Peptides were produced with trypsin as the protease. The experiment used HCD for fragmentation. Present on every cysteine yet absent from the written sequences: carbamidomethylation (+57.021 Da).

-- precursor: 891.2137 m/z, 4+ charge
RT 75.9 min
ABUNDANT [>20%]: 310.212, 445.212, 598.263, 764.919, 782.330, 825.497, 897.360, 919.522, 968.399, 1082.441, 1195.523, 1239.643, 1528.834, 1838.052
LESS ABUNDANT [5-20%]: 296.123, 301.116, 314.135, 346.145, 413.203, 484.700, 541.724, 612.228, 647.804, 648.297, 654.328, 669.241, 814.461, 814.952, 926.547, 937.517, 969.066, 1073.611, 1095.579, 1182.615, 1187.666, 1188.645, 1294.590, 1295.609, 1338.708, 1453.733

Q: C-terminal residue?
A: Lysine, i.e. K.

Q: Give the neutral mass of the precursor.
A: It comes to 3560.826 Da, via (m/z − 1.00728) × 4.

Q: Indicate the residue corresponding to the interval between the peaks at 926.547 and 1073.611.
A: A gap of 147.064 fits phenylalanine (F), residue mass 147.068.

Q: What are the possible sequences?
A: HTDEEGIDANIVETTVPLVPMLNFTPNRPTIK
Estimated probability: 99%
Lower-ranked matches: -

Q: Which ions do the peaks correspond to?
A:
301.116 DAN internal
310.212 VPL internal
484.700 b(9)^2
541.724 b(10)^2
598.263 b(11)^2
612.228 b(5)
647.804 b(12)^2
669.241 b(6)
764.919 y(13)^2
782.330 b(7)
814.461 y(14)^2
825.497 y(7)
897.360 b(8)
919.522 y(16)^2
926.547 y(8)
968.399 b(9)
969.066 y(17)^2
1073.611 y(9)
1082.441 b(10)
1187.666 y(10)
1195.523 b(11)
1294.590 b(12)
1528.834 y(13)
1838.052 y(16)
Likely also present: VVMDVGSGTGILSMFAAK, charge 2, m/z 891.96; its peaks: b(4) 445.212, y(6) 654.328, y(9) 937.517, y(12) 1182.615, y(13) 1239.643, y(14) 1338.708, y(15) 1453.733